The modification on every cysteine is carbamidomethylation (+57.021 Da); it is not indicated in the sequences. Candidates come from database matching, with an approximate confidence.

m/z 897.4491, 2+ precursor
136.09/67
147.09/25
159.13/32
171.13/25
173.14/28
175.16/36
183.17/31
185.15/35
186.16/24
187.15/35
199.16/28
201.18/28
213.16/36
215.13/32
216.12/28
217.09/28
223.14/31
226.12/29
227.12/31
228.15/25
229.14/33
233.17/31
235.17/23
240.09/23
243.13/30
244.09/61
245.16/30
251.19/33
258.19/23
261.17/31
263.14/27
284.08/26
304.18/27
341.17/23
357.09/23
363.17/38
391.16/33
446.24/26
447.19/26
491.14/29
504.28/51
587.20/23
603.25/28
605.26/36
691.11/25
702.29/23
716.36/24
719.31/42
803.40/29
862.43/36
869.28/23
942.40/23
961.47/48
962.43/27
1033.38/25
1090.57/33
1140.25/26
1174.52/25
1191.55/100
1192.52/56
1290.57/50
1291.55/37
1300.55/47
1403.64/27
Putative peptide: GADFLVTEVE[+14.0157]NGGSLGSK
How sure: 90%
Mods: methylation on E10
Formula: C77H124N20O29
Error: -0.4 ppm
Matched intensity: 41%
Bonds covered: 11 of 17
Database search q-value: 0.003
Protein: Pyruvate kinase PKM (PKM, P14618)
Residues: 189-206
Neutral mass: 1792.884 Da
Assignments: y1 at 147.09, y5 at 491.14, y7 at 605.26, y8 at 719.31, y9 at 862.43, y10 at 961.47, y11 at 1090.57, y12 at 1191.55, y13 at 1290.57, y14 at 1403.64, b3 at 244.09, b4 at 391.16, b5 at 504.28, b6 at 603.25, y12-NH3 at 1174.52, b3-H2O at 226.12, a4 at 363.17, y7-H2O or y12-H2O(2+) at 587.20, y8-NH3 or y14(2+) at 702.29, y10 M+1 at 962.43, y12 M+1 at 1192.52, y13 M+1 at 1291.55

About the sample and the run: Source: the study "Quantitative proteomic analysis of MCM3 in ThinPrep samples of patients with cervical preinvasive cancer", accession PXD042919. Taxonomy: Homo sapiens. Conditions of this sample: material: cervical cytology cells (ThinPrep liquid-based sample); method: Orbitrap Fusion Lumos, DDA. Proteolysis: trypsin. Expect fragment mass errors of up to 0.5 m/z.